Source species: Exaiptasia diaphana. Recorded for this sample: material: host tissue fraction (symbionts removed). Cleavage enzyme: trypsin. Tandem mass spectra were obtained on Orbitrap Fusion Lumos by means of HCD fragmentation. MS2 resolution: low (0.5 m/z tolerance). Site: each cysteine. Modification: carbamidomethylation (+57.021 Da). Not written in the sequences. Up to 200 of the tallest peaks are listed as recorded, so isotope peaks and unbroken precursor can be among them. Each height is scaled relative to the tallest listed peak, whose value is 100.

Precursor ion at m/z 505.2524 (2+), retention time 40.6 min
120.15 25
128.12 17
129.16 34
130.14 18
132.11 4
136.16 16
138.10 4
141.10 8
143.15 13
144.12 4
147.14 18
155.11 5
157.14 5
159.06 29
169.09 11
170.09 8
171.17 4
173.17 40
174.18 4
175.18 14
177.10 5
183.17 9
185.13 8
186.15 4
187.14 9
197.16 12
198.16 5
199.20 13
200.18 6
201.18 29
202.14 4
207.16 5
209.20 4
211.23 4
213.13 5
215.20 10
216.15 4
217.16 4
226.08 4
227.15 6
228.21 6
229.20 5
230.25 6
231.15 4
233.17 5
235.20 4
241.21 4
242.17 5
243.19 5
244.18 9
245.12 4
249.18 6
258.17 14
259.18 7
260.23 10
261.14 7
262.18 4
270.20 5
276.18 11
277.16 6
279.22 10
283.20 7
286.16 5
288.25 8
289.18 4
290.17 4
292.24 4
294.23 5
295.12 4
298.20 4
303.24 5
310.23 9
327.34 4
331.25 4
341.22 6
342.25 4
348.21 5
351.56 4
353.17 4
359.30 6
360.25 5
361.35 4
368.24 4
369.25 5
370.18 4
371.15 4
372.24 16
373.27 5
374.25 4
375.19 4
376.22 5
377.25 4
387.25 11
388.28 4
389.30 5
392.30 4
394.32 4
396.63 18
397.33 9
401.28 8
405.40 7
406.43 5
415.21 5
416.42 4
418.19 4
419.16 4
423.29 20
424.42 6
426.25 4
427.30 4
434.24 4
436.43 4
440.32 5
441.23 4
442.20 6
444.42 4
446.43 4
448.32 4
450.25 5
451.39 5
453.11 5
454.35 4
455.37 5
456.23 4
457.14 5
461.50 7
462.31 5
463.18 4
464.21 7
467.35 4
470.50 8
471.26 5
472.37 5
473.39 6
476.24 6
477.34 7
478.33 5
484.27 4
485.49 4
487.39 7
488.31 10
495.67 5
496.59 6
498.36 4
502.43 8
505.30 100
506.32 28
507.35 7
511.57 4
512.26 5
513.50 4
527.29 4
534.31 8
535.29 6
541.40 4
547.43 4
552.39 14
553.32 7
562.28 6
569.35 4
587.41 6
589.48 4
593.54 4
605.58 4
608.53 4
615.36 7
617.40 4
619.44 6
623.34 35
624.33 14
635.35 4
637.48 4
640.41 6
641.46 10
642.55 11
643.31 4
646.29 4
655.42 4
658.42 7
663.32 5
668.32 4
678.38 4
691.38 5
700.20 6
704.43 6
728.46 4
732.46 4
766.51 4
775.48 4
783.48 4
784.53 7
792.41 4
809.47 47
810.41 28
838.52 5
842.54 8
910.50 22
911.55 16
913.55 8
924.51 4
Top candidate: VTWAEFEK
How sure: firm, 99%
Other candidates: none close
Explained intensity: 28%; Cleavages seen: 7 of 7; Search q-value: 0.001; Source protein: Reticulocalbin-3 (A0A913XEB8); Position in protein: 129-136; Precursor neutral mass: 1008.490 Da; Order taken from the database: none
Ions assigned:
ion	m/z
y1	147.14
y2	276.18
y3	423.29
y4	552.39
y5	623.34
y6	809.47
y7	910.50
b2	201.18
b3	387.25
b5	587.41
y1-H2O	129.16
y6-NH3	792.41
b2-H2O	183.17
b3-H2O	369.25
b4-H2O	440.32
b5-H2O	569.35
a2	173.17
a3	359.30
F immonium	120.15
W immonium	159.06
y3 M+1	424.42
y4 M+1	553.32
y5 M+1	624.33
y6 M+1	810.41
y7 M+1	911.55